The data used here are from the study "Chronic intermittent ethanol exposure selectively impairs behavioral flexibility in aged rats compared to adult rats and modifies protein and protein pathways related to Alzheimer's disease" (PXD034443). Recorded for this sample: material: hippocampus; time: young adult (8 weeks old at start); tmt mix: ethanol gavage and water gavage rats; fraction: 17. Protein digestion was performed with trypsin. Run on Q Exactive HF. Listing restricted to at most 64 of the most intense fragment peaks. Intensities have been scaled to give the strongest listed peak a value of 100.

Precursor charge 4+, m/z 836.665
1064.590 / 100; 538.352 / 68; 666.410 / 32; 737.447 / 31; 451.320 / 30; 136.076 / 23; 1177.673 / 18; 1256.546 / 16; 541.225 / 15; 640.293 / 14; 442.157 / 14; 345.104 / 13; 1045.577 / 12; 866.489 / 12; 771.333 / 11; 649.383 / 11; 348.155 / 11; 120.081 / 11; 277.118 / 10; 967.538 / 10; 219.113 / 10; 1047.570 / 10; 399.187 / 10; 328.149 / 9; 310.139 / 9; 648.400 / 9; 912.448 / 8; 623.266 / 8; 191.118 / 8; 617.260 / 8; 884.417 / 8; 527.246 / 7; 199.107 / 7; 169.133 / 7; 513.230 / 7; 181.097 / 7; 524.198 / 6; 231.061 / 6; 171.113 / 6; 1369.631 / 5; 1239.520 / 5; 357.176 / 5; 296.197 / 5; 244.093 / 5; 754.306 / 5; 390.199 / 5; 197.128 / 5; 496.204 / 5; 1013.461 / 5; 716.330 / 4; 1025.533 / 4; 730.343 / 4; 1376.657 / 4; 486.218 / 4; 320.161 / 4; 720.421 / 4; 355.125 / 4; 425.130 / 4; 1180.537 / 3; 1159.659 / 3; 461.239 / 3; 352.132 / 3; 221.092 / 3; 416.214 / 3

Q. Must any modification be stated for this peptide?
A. Yes, the peptide bears a TMTpro tag on K27.

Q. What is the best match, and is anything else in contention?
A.
- DDNPVVMLENELMYGVAFELPTEAQSK[TMTpro] (confident)

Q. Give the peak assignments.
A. 120.08 (imm. F), 136.08 (imm. Y), 169.13 (int(PV-CO)), 171.11 (int(VA)), 181.10 (int(PT-H2O)), 191.12 (int(AF-CO)), 197.13 (int(PV)), 199.11 (int(PT)), 219.11 (int(AF)), 221.09 (int(YG)), 231.06 (b2), 244.09 (int(EN)), 277.12 (int(FE)), 296.20 (int(PVV)), 310.14 (int(PTE-H2O)), 320.16 (int(YGV)), 328.15 (int(PTE)), 345.10 (b3), 348.16 (int(AFE)), 352.13 (int(MYG)), 357.18 (int(LEN)), 390.20 (int(FEL)), 399.19 (int(PTEA)), 425.13 (b4-NH3), 442.16 (b4), 451.32 (y1), 461.24 (int(AFEL)), 486.22 (int(LENE)), 513.23 (a5), 524.20 (b5-NH3), 527.25 (int(PTEAQ)), 538.35 (y2), 541.23 (b5), 623.27 (b6-NH3), 640.29 (b6), 648.40 (y3-H2O), 649.38 (y3-NH3), 666.41 (y3), 720.42 (y4-NH3), 737.45 (y4), 754.31 (b7-NH3), 771.33 (b7), 866.49 (y5), 884.42 (b8), 967.54 (y6), 1013.46 (b9), 1047.57 (y7-NH3), 1064.59 (y7), 1159.66 (y8-H2O), 1177.67 (y8), 1239.52 (b11-NH3), 1256.55 (b11), 1369.63 (b12)

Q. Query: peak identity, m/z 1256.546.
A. Ion b11 is the peak at m/z 1256.546: the first 11 residues (DDNPVVMLENE), charge 1+.

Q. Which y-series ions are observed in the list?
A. y1, y2, y3, y4, y5, y6, y7 and y8.